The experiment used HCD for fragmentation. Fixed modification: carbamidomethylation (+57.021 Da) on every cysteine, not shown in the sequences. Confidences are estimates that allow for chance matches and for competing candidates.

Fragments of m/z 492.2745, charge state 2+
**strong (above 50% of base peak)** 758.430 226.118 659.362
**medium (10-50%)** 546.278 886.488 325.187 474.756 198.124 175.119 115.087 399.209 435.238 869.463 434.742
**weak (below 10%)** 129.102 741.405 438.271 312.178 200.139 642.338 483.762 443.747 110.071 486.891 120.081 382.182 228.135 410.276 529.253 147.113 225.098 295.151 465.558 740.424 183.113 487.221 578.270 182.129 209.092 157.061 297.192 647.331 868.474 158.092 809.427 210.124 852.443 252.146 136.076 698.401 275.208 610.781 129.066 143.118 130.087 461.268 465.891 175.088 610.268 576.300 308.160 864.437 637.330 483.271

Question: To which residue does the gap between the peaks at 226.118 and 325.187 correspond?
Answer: The two peaks differ by 99.069; this matches valine (V), residue mass 99.068.

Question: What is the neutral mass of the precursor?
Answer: 982.534 Da, obtained as 2 × (m/z − 1.00728).

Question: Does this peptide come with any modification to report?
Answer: Negative.

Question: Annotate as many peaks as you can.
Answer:
- y1, 175.119
- y2, 312.178
- y3, 399.209
- y4, 546.278
- y5, 659.362
- y6, 758.430
- y7, 886.488
- y7++, 443.747
- b2, 226.118
- b3, 325.187
- b4, 438.271
- b7, 809.427
- y1-NH3, 158.092
- y2-NH3, 295.151
- y3-NH3, 382.182
- y4-NH3, 529.253
- y5-NH3, 642.338
- y6-H2O, 740.424
- y6-NH3, 741.405
- y7-H2O, 868.474
- y7-NH3, 869.463
- y7-H2O++, 434.742
- y7-NH3++, 435.238
- b2-NH3, 209.092
- b3-NH3, 308.160
- a2, 198.124
- a3, 297.192
- a4, 410.276
- p-H2O++, 483.271
- p-NH3++, 483.762
- internal-QV-CO, 200.139
- internal-SH, 225.098
- internal-QV, 228.135
- Imm-H, 110.071
- Imm-F, 120.081

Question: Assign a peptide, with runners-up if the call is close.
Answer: PQVLFSHR
P(correct): 0.99

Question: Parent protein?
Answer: Actin-related protein 2/3 complex subunit 2 (ARPC2, O15144), residues 196 to 203.

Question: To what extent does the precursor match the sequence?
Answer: m/z calculated: 492.2747. Resulting error: -0.4 ppm.

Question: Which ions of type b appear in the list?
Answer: b2, b3, b4 and b7.